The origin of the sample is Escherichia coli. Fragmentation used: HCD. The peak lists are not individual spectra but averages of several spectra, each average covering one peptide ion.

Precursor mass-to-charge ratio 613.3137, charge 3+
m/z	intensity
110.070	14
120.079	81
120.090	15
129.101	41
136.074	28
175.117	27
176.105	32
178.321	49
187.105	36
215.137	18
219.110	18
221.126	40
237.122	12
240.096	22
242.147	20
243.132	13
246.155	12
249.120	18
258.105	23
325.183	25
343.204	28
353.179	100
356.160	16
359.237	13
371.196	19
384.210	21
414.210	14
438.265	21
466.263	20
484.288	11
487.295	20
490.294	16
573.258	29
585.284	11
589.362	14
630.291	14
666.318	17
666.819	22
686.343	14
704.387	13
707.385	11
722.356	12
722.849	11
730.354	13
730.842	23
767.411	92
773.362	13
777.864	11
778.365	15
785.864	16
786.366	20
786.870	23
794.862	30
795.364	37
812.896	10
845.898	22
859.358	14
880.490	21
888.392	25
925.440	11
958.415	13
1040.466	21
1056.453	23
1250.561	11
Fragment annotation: [(484.288, "y4"), (767.411, "y6"), (384.210, "y6++"), (880.490, "y7"), (490.294, "y8++"), (243.132, "b2"), (371.196, "b3"), (630.291, "b5"), (859.358, "b7"), (958.415, "b8"), (129.101, "y1-H2O"), (466.263, "y4-H2O"), (353.179, "b3-H2O"), (215.137, "a2"), (343.204, "a3"), (110.070, "imm(H)")]
Assignment: LEQQMNN(+0.98)VLPWLHSK
Est. probability: 0.55
Other candidates: LEQQMN(+0.98)NVLPWLHSK (0.40)
These differ only in where the modification sits.
Protein match: Ribosomal RNA large subunit methyltransferase J (rlmJ, P37634) | Protein positions: 249-263 | Taxon: Escherichia coli